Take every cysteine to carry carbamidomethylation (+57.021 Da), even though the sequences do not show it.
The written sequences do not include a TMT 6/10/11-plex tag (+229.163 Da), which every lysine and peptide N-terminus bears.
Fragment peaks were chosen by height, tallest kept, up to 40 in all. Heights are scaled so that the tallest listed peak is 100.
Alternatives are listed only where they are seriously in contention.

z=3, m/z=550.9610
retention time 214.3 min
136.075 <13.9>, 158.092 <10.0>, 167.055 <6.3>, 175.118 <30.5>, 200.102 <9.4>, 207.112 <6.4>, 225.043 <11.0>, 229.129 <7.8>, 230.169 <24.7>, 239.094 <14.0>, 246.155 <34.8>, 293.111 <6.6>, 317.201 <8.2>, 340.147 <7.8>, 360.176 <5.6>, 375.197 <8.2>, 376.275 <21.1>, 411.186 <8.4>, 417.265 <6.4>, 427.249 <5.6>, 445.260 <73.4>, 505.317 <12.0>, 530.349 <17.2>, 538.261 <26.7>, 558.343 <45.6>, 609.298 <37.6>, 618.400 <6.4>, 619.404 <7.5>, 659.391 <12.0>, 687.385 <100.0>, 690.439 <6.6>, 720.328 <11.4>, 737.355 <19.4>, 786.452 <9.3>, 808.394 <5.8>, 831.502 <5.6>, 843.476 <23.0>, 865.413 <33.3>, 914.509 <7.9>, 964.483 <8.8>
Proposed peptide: SQIEVGAQAYEAR
Assignment confidence: firm, 99%
Modified residues: only the fixed ones; Elemental formula: C68[13C]4H116N19[15N]O24; Calculated mass: 1649.8576 Da; Precursor error: +2.2 ppm; Backbone bonds with an ion: 12 of 12; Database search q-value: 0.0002; Protein's organism: Chlamydomonas reinhardtii; Order taken from the database: none
Fragment assignments:
136.075 <13.9> "imm(Y)", 158.092 <10.0> "y1-NH3", 167.055 <6.3> "none", 175.118 <30.5> "y1", 200.102 <9.4> "internal-AQ", 207.112 <6.4> "none", 225.043 <11.0> "none", 229.129 <7.8> "y2-NH3", 230.169 <24.7> "cleaved tag", 239.094 <14.0> "none", 246.155 <34.8> "y2", 293.111 <6.6> "internal-YE", 317.201 <8.2> "b1", 340.147 <7.8> "none", 360.176 <5.6> "y6-H2O 2+", 375.197 <8.2> "y3", 376.275 <21.1> "none", 411.186 <8.4> "none", 417.265 <6.4> "a2", 427.249 <5.6> "b2-H2O", 445.260 <73.4> "b2", 505.317 <12.0> "none", 530.349 <17.2> "a3", 538.261 <26.7> "y4", 558.343 <45.6> "b3", 609.298 <37.6> "y5", 618.400 <6.4> "none", 619.404 <7.5> "none", 659.391 <12.0> "a4", 687.385 <100.0> "b4", 690.439 <6.6> "none", 720.328 <11.4> "y6-NH3", 737.355 <19.4> "y6", 786.452 <9.3> "b5", 808.394 <5.8> "y7", 831.502 <5.6> "none", 843.476 <23.0> "b6", 865.413 <33.3> "y8", 914.509 <7.9> "b7", 964.483 <8.8> "y9"

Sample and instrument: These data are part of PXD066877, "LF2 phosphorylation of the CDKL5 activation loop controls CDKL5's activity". Taxonomy: Chlamydomonas reinhardtii. Sample details: method: TMT 6-plex, Q Exactive Plus. Protein cleavage by trypsin. The fragmentation method was HCD.